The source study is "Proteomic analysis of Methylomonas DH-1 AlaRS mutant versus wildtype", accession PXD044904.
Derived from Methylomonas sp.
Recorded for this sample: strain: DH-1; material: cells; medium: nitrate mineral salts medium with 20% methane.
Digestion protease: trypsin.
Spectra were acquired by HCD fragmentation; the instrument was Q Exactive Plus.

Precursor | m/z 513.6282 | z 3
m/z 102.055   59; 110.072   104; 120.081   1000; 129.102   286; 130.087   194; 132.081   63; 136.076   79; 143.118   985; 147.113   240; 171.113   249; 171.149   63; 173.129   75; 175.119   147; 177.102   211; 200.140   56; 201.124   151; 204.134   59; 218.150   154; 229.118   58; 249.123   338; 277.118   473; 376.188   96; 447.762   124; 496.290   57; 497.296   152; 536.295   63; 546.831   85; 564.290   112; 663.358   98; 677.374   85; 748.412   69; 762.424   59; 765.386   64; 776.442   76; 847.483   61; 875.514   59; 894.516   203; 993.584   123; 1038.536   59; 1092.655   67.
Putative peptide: AVFEVVGVH[Carbamidomethyl]NVLAK - 0.35; or none of these - 0.65
Observed mass: 1537.863 Da
Assignments:
m/z 102.055   59 Imm-E; 110.072   104 Imm-H; 120.081   1000 Imm-F; 129.102   286 y1-H2O; 130.087   194 y1-NH3; 132.081   63 ?; 136.076   79 ?; 143.118   985 a2; 147.113   240 y1; 171.113   249 b2; 171.149   63 ?; 173.129   75 ?; 175.119   147 ?; 177.102   211 ?; 200.140   56 y2-H2O; 201.124   151 y2-NH3; 204.134   59 ?; 218.150   154 y2; 229.118   58 int(EV); 249.123   338 int(FE-CO); 277.118   473 int(FE); 376.188   96 int(VFE); 447.762   124 y8(2+); 496.290   57 ?; 497.296   152 y9(2+); 536.295   63 ?; 546.831   85 y10(2+); 564.290   112 ?; 663.358   98 ?; 677.374   85 ?; 748.412   69 ?; 762.424   59 ?; 765.386   64 ?; 776.442   76 ?; 847.483   61 ?; 875.514   59 ?; 894.516   203 y8; 993.584   123 y9; 1038.536   59 ?; 1092.655   67 y10.